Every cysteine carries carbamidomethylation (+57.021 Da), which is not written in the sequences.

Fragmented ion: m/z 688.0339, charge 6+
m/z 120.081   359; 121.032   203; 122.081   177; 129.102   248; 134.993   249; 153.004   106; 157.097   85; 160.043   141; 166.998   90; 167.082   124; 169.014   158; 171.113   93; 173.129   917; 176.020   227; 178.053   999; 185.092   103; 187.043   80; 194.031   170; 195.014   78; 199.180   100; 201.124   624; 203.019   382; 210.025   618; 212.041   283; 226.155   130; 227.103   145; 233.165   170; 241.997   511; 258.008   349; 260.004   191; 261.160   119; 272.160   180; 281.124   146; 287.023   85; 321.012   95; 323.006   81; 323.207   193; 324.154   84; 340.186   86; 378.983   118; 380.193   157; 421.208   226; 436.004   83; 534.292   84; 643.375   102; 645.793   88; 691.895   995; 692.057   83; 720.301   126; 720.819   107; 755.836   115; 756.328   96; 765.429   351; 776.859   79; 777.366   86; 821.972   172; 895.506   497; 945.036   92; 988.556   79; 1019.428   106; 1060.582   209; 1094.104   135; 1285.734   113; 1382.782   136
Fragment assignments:
1060.58 y9
1285.73 y11
643.38 y11++
1382.78 y12
691.90 y12++
765.43 y13++
821.97 y14++
895.51 y15++
945.04 y16++
988.56 y17++
1094.10 y20++
201.12 b2
272.16 b3
645.79 b12++
173.13 a2
323.21 int. PPK
324.15 int. PPE
340.19 int. PEL
421.21 int. PPPE
534.29 int. PPPEL
120.08 immonium F
Top hit: TVAPSTCSKPTCPPPELLGGPSVFIFPPKPKDTLMISR, 90%
Modified residues: only the fixed ones; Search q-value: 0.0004

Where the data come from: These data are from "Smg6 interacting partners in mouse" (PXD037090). Organism(s): Mus musculus. The sample: material: testis lysate; treatment: immunoprecipitation with anti-SMG6. Proteins were subjected to digestion with trypsin. Recorded with HCD fragmentation (instrument: LTQ Orbitrap Elite).